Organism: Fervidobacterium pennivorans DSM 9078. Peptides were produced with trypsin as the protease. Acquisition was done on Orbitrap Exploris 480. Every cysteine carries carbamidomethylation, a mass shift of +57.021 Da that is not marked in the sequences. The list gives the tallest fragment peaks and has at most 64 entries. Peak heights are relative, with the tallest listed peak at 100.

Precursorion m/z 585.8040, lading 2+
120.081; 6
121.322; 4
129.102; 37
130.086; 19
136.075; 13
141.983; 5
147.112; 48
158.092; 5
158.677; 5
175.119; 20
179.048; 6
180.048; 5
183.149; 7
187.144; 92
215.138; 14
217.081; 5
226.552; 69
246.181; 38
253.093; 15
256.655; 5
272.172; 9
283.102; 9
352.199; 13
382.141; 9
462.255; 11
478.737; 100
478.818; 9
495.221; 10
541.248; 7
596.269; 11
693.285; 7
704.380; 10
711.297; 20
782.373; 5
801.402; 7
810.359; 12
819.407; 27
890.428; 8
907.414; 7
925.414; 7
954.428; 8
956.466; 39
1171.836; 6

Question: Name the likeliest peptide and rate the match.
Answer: TIHDELSEVK, confident

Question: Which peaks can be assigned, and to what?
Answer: y8++ (478.737); a2 (187.144); y1 (147.112); y8 (956.466); y2 (246.181); y1-H2O (129.102); y7 (819.407); y1-NH3 (130.086); internal HD (253.093); b2 (215.138); b3 (352.199); y4 (462.255); b5 (596.269); y6 (704.380); internal IHDE (495.221); y7-H2O (801.402); b8-H2O (907.414); internal SE (217.081)